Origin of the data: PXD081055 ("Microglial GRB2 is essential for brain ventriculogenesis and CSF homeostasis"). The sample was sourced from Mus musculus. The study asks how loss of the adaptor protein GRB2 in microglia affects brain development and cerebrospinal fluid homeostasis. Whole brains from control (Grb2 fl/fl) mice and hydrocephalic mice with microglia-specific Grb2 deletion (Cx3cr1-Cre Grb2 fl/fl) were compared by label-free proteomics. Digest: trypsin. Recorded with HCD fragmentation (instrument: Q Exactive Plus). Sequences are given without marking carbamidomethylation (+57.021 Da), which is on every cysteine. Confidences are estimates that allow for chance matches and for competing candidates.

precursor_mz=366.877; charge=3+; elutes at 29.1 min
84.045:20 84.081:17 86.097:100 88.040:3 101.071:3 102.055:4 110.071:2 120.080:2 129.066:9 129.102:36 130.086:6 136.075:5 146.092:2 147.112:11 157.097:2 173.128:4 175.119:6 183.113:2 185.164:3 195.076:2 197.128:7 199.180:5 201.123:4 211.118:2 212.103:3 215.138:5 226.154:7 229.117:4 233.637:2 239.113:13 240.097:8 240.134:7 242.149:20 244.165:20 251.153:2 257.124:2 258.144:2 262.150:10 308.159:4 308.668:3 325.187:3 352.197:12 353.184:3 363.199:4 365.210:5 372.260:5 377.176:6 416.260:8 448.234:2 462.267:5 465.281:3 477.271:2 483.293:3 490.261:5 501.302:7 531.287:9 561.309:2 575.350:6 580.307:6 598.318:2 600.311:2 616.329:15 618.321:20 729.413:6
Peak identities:
| m/z | ion |
|---|---|
| 86.097 | Imm-L/I |
| 129.102 | y1-H2O |
| 84.045 | Imm-E-H2O |
| 242.149 | y4-H2O 2+ |
| 244.165 | y2 |
| 84.081 | Imm-K-NH3 |
| 616.329 | y5 |
| 239.113 | b2-H2O |
| 352.197 | b3-H2O |
| 147.112 | y1 |
| 240.097 | b2-NH3 |
| 501.302 | y4 |
| 240.134 | internal-EK-H2O |
| 226.154 | y2-H2O |
| 580.307 | b5-H2O |
| 729.413 | y6 |
| 130.086 | y1-NH3 |
| 365.210 | y6 2+ |
| 372.260 | y3 |
| 102.055 | Imm-E |
| 201.123 | internal-LD-CO |
| 229.117 | internal-LD |
| 101.071 | a1 |
| 88.040 | Imm-D |
| 483.293 | b4 |
| 353.184 | b3-NH3 |
| 465.281 | b4-H2O |
| 308.668 | y5 2+ |
| 257.124 | b2 |
| 251.153 | y4 2+ |
| 258.144 | internal-EK |
| 598.318 | b5 |
| 477.271 | y8-NH3 2+ |
Best candidate: QQILDEKPK
Match confidence: confident
Theoretical neutral mass: 1097.6081 Da | Intensity explained: 71% | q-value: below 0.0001 | Order not fixed by the main ion series: none